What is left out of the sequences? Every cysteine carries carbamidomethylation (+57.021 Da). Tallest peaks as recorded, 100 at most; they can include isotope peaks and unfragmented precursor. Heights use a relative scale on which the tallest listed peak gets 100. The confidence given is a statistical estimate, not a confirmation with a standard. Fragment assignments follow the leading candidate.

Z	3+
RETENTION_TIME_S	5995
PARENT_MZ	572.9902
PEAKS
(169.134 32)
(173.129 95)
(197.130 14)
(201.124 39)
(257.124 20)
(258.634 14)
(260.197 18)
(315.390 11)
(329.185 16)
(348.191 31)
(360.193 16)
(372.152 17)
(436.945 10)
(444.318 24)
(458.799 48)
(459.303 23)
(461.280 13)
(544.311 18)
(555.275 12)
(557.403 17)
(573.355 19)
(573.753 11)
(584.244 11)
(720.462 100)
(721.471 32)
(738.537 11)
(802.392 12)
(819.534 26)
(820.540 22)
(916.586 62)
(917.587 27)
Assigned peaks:
| m/z | ion |
|---|---|
| 720.46 | y6 |
| 173.13 | a2 |
| 916.59 | y8 |
| 458.80 | y8^2 |
| 201.12 | b2 |
| 169.13 | int. PV-CO |
| 721.47 | y6+i |
| 348.19 | int. YLA |
| 917.59 | y8+i |
| 819.53 | y7 |
| 444.32 | y4 |
| 459.30 | y8^2+i |
| 820.54 | y7+i |
| 257.12 | int. QQ |
| 544.31 | int. PVYLA |
| 260.20 | y2 |
| 372.15 | int. QGAD |
| 557.40 | y5 |
| 329.19 | b3 |
| 360.19 | int. PVY |
| 197.13 | int. PV |
Possible sequences:
- TVQQGADTPVYLALLK - firm, 99%
Modifications: none | Elemental formula: C78H129N19O24 | Theoretical neutral mass: 1715.9458 Da | Intensity explained: 85% | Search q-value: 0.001 | Precursor neutral mass: 1715.949 Da | Residues the ladder does not order: T1-V2, Q4-T8, A13-L14, L15-K16

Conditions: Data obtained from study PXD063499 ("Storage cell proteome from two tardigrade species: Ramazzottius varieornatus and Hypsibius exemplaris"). Species in the dataset: Ramazzottius varieornatus and Hypsibius exemplaris. Sample details: material: storage cells; treatment: starved 48 h. The sample was digested using trypsin. Mass spectrometer Orbitrap Exploris 480, fragmentation HCD.